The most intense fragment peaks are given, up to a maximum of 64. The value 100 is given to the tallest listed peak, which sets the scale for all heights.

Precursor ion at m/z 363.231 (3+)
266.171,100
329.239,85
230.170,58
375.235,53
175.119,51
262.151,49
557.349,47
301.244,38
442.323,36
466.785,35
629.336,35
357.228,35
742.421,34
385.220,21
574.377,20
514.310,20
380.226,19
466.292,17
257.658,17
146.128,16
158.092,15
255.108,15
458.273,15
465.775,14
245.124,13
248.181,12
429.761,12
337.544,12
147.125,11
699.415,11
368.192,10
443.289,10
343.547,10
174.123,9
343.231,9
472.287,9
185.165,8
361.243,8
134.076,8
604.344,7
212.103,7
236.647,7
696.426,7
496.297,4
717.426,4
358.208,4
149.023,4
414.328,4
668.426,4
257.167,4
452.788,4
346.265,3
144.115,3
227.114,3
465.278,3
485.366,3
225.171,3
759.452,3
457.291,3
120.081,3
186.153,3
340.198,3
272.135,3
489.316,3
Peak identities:
- y_1, 175.119
- y_2, 262.151
- y_3, 375.235
- y_4^2+, 266.171
- y_6, 759.452
- y_6^2+, 380.226
- b_1, 329.239
- b_2, 442.323
- b_3, 557.349
- b_4^2+, 357.228
- b_6^2+, 457.291
- y_1-NH3, 158.092
- y_2-NH3, 245.124
- y_3-NH3, 358.208
- y_4-NH3, 514.310
- y_4-H2O^2+, 257.167
- y_4-NH3^2+, 257.658
- y_5-NH3, 629.336
- y_6-NH3, 742.421
- b_4-NH3, 696.426
- a_1, 301.244
- a_2, 414.328
- internal DR, 272.135
- internal IDR, 385.220
- tag ion, 230.170
Rank 1: (+229.16)-VIDRLSR - almost certain
Modified residues: a TMT 6/10/11-plex tag on the N-terminus; Monoisotopic mass: 1086.6712 Da; Cleavages seen: 6 of 6; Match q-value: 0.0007; Observed mass: 1086.671 Da

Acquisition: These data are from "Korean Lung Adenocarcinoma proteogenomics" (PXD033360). Organism: Homo sapiens. Proteogenomic study of lung adenocarcinoma in never-smokers lacking EGFR and ALK alterations, integrating genome, transcriptome and TMT-based proteome and phosphoproteome of tumors and adjacent normal tissue. Tumors were classified into proliferation, immune, angiogenesis and metabolism subgroups with distinct outcomes. Each run is one high-pH fraction of a TMT 10-plex set mixing several patients' samples. Experimental condition: material: lung tissue; clinical group: never-smoker lung adenocarcinoma without EGFR or ALK alteration; extract: tryptic peptides, high-pH reversed-phase fraction, global proteome; fraction: 3. Digestion: trypsin. How were the spectra acquired? On Q Exactive, using HCD.